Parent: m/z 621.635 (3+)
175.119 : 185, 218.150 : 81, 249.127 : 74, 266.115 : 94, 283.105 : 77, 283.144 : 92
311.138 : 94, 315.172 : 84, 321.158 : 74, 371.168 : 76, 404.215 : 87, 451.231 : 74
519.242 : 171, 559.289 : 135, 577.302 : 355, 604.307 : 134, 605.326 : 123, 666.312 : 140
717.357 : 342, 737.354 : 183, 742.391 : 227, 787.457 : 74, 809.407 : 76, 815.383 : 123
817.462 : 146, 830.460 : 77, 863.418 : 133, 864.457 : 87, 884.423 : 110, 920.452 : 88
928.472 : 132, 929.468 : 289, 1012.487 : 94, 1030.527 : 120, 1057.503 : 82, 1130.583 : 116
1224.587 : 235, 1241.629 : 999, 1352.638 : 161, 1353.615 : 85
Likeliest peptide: IPDGKPENQFAFN[Deamidated]GEAK
Conf.: 0.99
Mods: deamidation on N13 | Theoretical neutral mass: 1861.8846 Da | Explained intensity: 17% | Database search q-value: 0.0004 | Observed mass: 1861.883 Da
Fragment assignments: 218.15 [y2] | 404.22 [y4] | 519.24 [y5] | 666.31 [y6] | 737.35 [y7] | 884.42 [y8] | 1012.49 [y9] | 1352.64 [y12]

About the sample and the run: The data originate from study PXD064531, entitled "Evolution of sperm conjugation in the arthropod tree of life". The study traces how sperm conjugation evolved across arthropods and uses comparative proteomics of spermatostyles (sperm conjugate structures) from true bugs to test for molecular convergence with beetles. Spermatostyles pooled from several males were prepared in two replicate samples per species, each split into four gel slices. Conditions of this sample: organism: Cuerna striata; material: spermatostyles (pooled from several males); extract: SDS-PAGE gel slice, in-gel tryptic digest; fraction: gel slice 4. Proteolytic enzyme: trypsin. Measured on Orbitrap Fusion Lumos.